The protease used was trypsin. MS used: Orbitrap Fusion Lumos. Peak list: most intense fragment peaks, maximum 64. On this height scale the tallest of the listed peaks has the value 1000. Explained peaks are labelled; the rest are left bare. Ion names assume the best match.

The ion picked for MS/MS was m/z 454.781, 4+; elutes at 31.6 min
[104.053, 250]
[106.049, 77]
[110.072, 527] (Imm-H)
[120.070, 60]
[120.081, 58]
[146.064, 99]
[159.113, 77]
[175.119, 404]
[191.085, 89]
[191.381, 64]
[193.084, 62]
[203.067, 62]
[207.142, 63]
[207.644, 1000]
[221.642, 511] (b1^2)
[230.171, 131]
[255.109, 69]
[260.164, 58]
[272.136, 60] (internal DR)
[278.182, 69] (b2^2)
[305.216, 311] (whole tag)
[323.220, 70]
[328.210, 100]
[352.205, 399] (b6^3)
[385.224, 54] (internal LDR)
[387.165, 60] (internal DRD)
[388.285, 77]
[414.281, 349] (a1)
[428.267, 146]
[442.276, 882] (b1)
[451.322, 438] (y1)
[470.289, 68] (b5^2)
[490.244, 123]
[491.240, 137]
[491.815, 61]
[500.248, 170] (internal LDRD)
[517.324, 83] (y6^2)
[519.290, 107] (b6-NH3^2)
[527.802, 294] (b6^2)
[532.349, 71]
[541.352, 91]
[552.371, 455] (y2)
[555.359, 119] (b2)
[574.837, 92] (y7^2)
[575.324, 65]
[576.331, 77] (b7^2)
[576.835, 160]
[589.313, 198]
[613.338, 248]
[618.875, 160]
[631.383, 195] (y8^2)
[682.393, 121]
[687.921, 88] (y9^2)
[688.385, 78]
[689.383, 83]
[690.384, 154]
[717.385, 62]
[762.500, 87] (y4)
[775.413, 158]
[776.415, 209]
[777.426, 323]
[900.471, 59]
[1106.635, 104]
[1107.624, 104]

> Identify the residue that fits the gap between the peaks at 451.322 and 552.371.
For a gap of 101.049, the match is threonine (T), with residue mass 101.048.

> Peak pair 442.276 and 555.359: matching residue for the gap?
Measured gap 113.083 versus residue mass 113.084: a match to leucine or isoleucine (L/I).

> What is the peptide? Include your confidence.
[+304.2071]-HLLDRDPLTK[+304.2071] - 99%